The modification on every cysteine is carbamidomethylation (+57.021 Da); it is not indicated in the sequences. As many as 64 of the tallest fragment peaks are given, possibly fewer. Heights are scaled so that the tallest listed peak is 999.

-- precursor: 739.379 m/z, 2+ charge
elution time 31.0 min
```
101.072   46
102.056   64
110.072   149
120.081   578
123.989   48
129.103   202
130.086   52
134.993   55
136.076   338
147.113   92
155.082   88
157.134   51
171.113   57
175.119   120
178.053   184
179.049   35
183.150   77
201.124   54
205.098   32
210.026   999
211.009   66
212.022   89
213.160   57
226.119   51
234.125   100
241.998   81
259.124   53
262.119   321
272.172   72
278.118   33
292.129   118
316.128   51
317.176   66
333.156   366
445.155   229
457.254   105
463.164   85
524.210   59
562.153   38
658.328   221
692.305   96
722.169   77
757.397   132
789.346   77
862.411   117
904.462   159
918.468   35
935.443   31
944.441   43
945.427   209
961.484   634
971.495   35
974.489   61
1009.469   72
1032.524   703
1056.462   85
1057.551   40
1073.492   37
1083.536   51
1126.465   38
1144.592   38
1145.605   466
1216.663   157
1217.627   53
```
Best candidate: NFALAGFVSNPANR, very high
Formula: C66H100N20O19; Monoisotopic mass: 1476.7474 Da; Cleavages seen: 9 of 13; Protein: Actin-related protein 2/3 complex subunit 3 (ACA1_149260, L8HDC1); Residues: 97-110; Protein's organism: Acanthamoeba castellanii; Neutral mass: 1476.743 Da
Peak labels:
```
101.072   46 [?]
102.056   64 [?]
110.072   149 [?]
120.081   578 [imm(F)]
123.989   48 [?]
129.103   202 [?]
130.086   52 [?]
134.993   55 [?]
136.076   338 [?]
147.113   92 [?]
155.082   88 [?]
157.134   51 [?]
171.113   57 [?]
175.119   120 [y1]
178.053   184 [?]
179.049   35 [?]
183.150   77 [?]
201.124   54 [?]
205.098   32 [internal GF]
210.026   999 [?]
211.009   66 [?]
212.022   89 [?]
213.160   57 [?]
226.119   51 [?]
234.125   100 [a2]
241.998   81 [?]
259.124   53 [?]
262.119   321 [b2]
272.172   72 [?]
278.118   33 [?]
292.129   118 [?]
316.128   51 [b3-17]
317.176   66 [?]
333.156   366 [b3]
445.155   229 [?]
457.254   105 [y4]
463.164   85 [?]
524.210   59 [?]
562.153   38 [?]
658.328   221 [y6]
692.305   96 [?]
722.169   77 [?]
757.397   132 [y7]
789.346   77 [?]
862.411   117 [?]
904.462   159 [y8]
918.468   35 [?]
935.443   31 [?]
944.441   43 [?]
945.427   209 [?]
961.484   634 [y9]
971.495   35 [?]
974.489   61 [?]
1009.469   72 [?]
1032.524   703 [y10]
1056.462   85 [?]
1057.551   40 [?]
1073.492   37 [?]
1083.536   51 [?]
1126.465   38 [?]
1144.592   38 [?]
1145.605   466 [y11]
1216.663   157 [?]
1217.627   53 [?]
```

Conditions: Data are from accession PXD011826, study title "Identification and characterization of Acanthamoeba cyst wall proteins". Biological source: Acanthamoeba castellanii str. Neff. Conditions of this sample: strain: Neff; material: purified mature cyst walls. Protein digestion was performed with trypsin.